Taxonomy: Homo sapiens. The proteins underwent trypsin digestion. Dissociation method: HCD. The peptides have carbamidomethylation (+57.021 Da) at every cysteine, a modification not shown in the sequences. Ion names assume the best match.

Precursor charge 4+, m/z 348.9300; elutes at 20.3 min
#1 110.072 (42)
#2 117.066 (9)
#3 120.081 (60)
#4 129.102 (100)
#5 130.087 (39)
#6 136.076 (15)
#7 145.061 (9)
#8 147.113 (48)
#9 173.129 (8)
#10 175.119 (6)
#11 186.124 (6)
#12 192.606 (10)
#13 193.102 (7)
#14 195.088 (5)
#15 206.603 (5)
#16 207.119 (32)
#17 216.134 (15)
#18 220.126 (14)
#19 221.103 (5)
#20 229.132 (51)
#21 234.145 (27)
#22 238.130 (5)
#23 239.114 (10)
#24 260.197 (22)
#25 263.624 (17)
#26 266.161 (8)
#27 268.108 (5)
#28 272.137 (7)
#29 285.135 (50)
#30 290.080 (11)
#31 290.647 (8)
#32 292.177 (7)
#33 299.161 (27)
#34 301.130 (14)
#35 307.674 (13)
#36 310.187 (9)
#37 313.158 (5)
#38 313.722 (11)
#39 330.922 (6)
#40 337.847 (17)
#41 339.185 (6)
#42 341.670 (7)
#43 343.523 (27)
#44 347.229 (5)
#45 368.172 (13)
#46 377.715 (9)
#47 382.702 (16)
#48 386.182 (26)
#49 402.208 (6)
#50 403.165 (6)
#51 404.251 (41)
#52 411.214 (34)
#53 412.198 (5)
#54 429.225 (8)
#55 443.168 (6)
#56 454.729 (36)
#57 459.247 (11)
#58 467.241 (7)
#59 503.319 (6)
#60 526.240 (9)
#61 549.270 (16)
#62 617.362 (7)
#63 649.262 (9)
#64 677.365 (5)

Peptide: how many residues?
Residues: 12.

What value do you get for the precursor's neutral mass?
It is 1391.691 Da, since (m/z − 1.00728) × 4 gives that value.

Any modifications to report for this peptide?
No, nothing to report.

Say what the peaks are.
m/z 129.102: y1-H2O
m/z 120.081: immonium F
m/z 285.135: b2
m/z 147.113: y1
m/z 110.072: immonium H
m/z 130.087: y1-NH3
m/z 454.729: y8²⁺
m/z 411.214: y7²⁺
m/z 386.182: b3
m/z 260.197: y2
m/z 549.270: y4
m/z 382.702: y6²⁺
m/z 368.172: b3-H2O
m/z 467.241: b4-H2O
m/z 403.165: int. CEI
m/z 339.185: y5²⁺
m/z 402.208: y7-H2O²⁺
m/z 677.365: y5

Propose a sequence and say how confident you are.
  FHTVSGSKCEIK 0.99

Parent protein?
Heterogeneous nuclear ribonucleoprotein A/B (HNRNPAB, Q99729), residues 216 to 227.

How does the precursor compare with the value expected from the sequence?
Referenced to the computed m/z of 348.9290, the error is +3.0 ppm.

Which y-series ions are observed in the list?
y1, y2, y4, y5, y6, y7 and y8.